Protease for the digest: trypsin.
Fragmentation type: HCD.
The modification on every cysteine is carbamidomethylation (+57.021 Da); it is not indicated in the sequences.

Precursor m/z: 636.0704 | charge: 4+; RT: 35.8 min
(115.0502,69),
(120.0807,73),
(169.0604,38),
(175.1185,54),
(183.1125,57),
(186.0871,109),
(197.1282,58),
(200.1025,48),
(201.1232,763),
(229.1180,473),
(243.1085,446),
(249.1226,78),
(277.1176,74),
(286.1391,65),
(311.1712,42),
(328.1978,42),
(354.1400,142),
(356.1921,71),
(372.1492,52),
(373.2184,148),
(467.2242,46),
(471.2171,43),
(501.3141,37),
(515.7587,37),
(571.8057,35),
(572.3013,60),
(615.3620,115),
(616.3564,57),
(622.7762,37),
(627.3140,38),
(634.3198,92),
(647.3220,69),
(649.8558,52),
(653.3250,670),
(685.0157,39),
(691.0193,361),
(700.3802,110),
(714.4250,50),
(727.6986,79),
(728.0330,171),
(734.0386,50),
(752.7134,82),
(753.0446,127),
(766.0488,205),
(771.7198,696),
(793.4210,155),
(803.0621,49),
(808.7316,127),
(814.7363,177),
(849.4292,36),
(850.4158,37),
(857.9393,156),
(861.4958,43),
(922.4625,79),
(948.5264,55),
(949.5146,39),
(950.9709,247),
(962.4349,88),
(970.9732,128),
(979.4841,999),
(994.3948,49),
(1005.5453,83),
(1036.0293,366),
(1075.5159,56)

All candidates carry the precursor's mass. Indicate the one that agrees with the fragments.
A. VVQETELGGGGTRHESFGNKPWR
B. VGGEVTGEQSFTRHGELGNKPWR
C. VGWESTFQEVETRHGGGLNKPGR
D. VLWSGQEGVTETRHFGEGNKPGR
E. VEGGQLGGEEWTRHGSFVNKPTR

The answer is VEGGQLGGEEWTRHGSFVNKPTR, option E. Number of matched b and y ions: 4 for A, 4 for B, 2 for C, 2 for D and 27 for E.

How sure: secure
Labelled peaks: 175.1185 (y1), 373.2184 (y3), 501.3141 (y4), 615.3620 (y5), 714.4250 (y6), 861.4958 (y7), 948.5264 (y8), 1005.5453 (y9), 571.8057 (y10++), 649.8558 (y11++), 700.3802 (y12++), 793.4210 (y13++), 857.9393 (y14++), 572.3013 (y14+++), 922.4625 (y15++), 950.9709 (y16++), 634.3198 (y16+++), 979.4841 (y17++), 653.3250 (y17+++), 1036.0293 (y18++), 691.0193 (y18+++), 752.7134 (y20+++), 771.7198 (y21+++), 814.7363 (y22+++), 229.1180 (b2), 286.1391 (b3), 471.2171 (b5), 356.1921 (y3-NH3), 849.4292 (y14-NH3++), 970.9732 (y17-NH3++), 201.1232 (a2), 115.0502 (internal GG), 186.0871 (internal GQ), 243.1085 (internal GGQ), 372.1492 (internal EGGQ), 120.0807 (immonium F), 753.0446 (y20+++ iso1)